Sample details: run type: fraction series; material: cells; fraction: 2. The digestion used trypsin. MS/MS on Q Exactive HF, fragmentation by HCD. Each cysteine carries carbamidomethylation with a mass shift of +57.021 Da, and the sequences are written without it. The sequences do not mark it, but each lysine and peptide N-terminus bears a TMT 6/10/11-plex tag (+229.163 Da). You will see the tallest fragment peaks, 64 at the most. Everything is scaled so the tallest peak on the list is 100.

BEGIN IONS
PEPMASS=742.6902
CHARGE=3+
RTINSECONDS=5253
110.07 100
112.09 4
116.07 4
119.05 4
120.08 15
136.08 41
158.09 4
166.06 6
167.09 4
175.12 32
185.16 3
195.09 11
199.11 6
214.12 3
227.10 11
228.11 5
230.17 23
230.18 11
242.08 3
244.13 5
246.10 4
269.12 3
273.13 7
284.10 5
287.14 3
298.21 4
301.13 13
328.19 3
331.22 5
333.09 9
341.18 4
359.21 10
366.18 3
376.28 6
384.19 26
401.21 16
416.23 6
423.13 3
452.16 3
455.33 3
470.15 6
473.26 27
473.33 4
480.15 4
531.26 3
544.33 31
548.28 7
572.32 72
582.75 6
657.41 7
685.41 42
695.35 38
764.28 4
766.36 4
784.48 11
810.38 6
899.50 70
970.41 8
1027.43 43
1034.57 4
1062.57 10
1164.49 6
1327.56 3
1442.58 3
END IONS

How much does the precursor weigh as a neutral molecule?
2225.049 Da, where the mass equals 3 times (m/z − 1.00728).

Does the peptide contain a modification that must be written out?
Nope.

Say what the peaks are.
175.12,y1 +R
401.21,y3 +PE
548.28,y4 +F
695.35,y5 +F
810.38,y6 +D
970.41,y7 +C
1027.43,y8 +G
1164.49,y9 +H
582.75,y9²⁺
1327.56,y10 +Y
1442.58,y11 +D
359.21,b1 +E
416.23,b2 +G
473.26,b3 +G
572.32,b4 +V
685.41,b5 +I
784.48,b6 +V
899.50,b7 +D
1062.57,b8 +Y
766.36,b12²⁺
158.09,y1-NH3
287.14,y2-NH3
384.19,y3-NH3
531.26,y4-NH3
331.22,a1
544.33,a4
657.41,a5
1034.57,a8
167.09,internal-HG-CO
195.09,internal-HG
199.11,internal-PE-CO
214.12,internal-GGV
227.10,internal-PE
273.13,internal-YH-CO
301.13,internal-YH
328.19,internal-IVD
333.09,internal-GCD
423.13,internal-CDF
470.15,internal-HGCD
480.15,internal-GCDF
110.07,imm. H
112.09,imm. R-NH3
120.08,imm. F
136.08,imm. Y
230.17,cleaved tag

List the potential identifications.
EGGVIVDYHGCDFFPER - 0.99